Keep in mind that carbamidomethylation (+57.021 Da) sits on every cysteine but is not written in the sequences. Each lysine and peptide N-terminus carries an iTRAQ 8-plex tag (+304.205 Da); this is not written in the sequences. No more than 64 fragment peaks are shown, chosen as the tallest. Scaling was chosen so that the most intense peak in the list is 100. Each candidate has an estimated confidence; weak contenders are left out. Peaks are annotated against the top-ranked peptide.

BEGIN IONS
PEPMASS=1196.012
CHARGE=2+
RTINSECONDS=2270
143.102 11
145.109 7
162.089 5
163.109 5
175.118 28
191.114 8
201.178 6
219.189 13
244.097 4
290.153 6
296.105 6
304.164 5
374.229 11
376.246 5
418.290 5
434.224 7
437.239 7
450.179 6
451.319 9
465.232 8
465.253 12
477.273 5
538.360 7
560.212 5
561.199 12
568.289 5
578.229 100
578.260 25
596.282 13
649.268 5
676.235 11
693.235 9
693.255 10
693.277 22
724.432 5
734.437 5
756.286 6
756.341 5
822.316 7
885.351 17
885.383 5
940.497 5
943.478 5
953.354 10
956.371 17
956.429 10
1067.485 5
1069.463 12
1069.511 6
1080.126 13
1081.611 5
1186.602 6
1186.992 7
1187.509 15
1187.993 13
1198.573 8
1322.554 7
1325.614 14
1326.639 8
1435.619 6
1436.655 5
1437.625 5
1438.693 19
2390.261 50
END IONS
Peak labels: 175.118 -> y1 +R, 450.179 -> y3 +CD, 578.229 -> y4 +Q, 693.255 -> y5 +N(deam), 822.316 -> y6 +E, 953.354 -> y7 +M, 1322.554 -> y10 +QQI, 1435.619 -> y11 +L, 596.282 -> b2 +CM, 885.351 -> b4 +CE, 1069.463 -> b6 +AL, 1325.614 -> b8 +QQ, 1438.693 -> b9 +I, 561.199 -> y4-NH3, 676.235 -> y5-NH3, 568.289 -> a2, 1186.992 -> parent-H2O++, 1187.509 -> parent-NH3++
Rank 1: CMCEALQQIMEN(deam)QCDR [very high]
Modified residues: deamidation on N12 | Elemental formula: C86[13C]7H155N28[15N]O34S5 | Calculated mass: 2390.0100 Da | Bond coverage: 11 of 15 | Measured neutral mass: 2390.009 Da | Order not fixed by the main ion series: C1-M2, C3-E4, C14-D15

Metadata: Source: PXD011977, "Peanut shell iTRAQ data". The sample is from Arachis hypogaea. For digestion, trypsin was used. Measurements were performed with TripleTOF 5600 as the instrument.